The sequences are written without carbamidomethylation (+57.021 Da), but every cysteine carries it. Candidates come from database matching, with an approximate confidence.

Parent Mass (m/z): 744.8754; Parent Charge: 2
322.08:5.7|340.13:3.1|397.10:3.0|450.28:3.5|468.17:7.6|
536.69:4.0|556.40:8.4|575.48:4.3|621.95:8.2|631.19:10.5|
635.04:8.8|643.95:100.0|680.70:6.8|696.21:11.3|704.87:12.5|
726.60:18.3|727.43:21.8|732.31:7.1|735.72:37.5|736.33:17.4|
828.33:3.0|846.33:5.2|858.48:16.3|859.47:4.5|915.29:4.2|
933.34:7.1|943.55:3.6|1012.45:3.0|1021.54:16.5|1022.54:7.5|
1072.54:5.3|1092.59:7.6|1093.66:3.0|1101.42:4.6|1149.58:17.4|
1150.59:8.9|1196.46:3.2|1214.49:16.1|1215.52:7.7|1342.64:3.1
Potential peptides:
#1 SDHGAYSQSPAIKK | very strong
Chemical formula: C64H101N19O22 | Mass error: -0.4 ppm | Explained intensity: 74% | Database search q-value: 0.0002 | Organism: Homo sapiens | Neutral mass: 1487.736 Da
Assignments:
322.08:5.7 b3-18|340.13:3.1 b3|397.10:3.0 b4|450.28:3.5 b5-18|468.17:7.6 b5|
536.69:4.0 ?|556.40:8.4 y5|575.48:4.3 y11^2+|621.95:8.2 ?|631.19:10.5 b6|
635.04:8.8 y12-18^2+|643.95:100.0 y12^2+|680.70:6.8 ?|696.21:11.3 ?|704.87:12.5 ?|
726.60:18.3 ?|727.43:21.8 ?|732.31:7.1 ?|735.72:37.5 p-18^2+|736.33:17.4 ?|
828.33:3.0 b8-18|846.33:5.2 b8|858.48:16.3 y8|859.47:4.5 y8 M+1|915.29:4.2 b9-18|
933.34:7.1 b9|943.55:3.6 ?|1012.45:3.0 b10-18|1021.54:16.5 y9|1022.54:7.5 y9 M+1|
1072.54:5.3 ?|1092.59:7.6 y10|1093.66:3.0 y10 M+1|1101.42:4.6 b11|1149.58:17.4 y11|
1150.59:8.9 y11 M+1|1196.46:3.2 b12-18|1214.49:16.1 b12|1215.52:7.7 b12 M+1|1342.64:3.1 b13

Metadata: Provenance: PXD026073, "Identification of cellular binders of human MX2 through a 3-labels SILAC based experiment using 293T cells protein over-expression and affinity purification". Sample organism: Homo sapiens. The sample: strain: 293T; material: cell lysate; extract: streptavidin affinity purification. Proteins were cut into peptides with trypsin. The instrument was LTQ Orbitrap Velos. Fragment m/z values are accurate only to about 0.5.